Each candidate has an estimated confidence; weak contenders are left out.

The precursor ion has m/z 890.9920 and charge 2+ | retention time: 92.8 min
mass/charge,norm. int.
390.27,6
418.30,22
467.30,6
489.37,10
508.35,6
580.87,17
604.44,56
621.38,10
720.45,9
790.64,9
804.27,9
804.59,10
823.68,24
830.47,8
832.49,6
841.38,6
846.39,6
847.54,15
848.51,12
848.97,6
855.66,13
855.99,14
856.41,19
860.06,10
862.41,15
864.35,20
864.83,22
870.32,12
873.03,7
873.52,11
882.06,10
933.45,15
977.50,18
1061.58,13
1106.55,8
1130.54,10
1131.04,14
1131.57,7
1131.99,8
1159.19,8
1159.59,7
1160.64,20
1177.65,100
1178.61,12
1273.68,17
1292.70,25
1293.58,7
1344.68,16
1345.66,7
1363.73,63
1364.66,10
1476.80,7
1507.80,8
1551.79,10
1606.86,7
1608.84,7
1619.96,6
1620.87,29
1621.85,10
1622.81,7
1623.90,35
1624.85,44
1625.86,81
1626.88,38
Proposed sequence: [+304.2071]-LADAEEQVLAYVR
Confidence: 0.99
Other contenders: none
Calculated monoisotopic mass: 1779.9692 Da; Mass error: +0.2 ppm; Explained intensity: 47%; Taxon: Streptomyces formicae; Measured neutral mass: 1779.969 Da; Residues the ladder does not order: none
Assigned peaks:
mz,ion
390.27,a1
418.30,b1
489.37,b2
508.35,y4
604.44,b3
621.38,y5
720.45,y6
804.59,b5
830.47,y7-H2O
848.51,y7
882.06,parent-H2O++
933.45,b6
977.50,y8
1061.58,b7
1106.55,y9
1159.59,y10-H2O
1160.64,b8
1177.65,y10
1178.61,y10 iso1
1273.68,b9
1292.70,y11
1293.58,y11 iso1
1344.68,b10
1363.73,y12
1364.66,y12 iso1
1507.80,b11
1606.86,b12

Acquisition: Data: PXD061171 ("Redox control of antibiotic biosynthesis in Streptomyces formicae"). Species sampled: Streptomyces formicae. Experimental condition: material: whole-cell biomass; medium: SFM agar; time: 5 days growth. The proteins had been digested by trypsin. Instrument = Orbitrap Eclipse; fragmentation = CID. Fragment tolerance: 0.5 m/z.